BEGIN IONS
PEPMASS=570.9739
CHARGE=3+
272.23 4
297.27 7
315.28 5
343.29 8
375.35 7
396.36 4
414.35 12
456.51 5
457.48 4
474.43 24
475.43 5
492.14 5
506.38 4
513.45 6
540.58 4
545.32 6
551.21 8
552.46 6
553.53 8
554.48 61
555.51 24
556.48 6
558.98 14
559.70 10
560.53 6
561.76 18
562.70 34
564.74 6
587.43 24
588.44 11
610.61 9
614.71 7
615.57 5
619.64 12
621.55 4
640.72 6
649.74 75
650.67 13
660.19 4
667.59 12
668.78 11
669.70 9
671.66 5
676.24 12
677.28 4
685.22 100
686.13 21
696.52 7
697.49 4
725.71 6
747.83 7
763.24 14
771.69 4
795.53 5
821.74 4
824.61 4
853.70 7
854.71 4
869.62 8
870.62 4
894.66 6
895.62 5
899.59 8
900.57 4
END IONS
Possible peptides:
1) ADGVAPDKPLDSAVLSR 0.99
Mods: none
Calculated mass: 1709.8948 Da
Precursor mass error: +3.0 ppm
Backbone bonds with an ion: 6 of 16
Order not shown by the fragments: A1-D2, G3-V4, P6-S12, L15-R17
Interpreted peaks:
m/z 343.29: b4+
m/z 375.35: y3+
m/z 414.35: b5+
m/z 474.43: y4+
m/z 475.43: y4+ M+1
m/z 545.32: y5+
m/z 619.64: b13++
m/z 649.74: y12++
m/z 685.22: y13++
m/z 763.24: y15++

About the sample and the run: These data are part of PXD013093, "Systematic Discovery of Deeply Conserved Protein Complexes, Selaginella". The material is from Selaginella moellendorffii. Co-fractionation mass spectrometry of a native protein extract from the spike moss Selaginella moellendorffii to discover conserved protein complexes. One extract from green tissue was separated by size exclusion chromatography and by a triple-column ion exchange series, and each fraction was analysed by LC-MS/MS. Conditions of this sample: run type: fraction series; material: green tissue; extract: native protein extract, size exclusion chromatography; fraction: SEC fraction 20. The proteins underwent trypsin digestion. Instrument for these spectra: Orbitrap Fusion Lumos. Fragment tolerance: 0.5 m/z.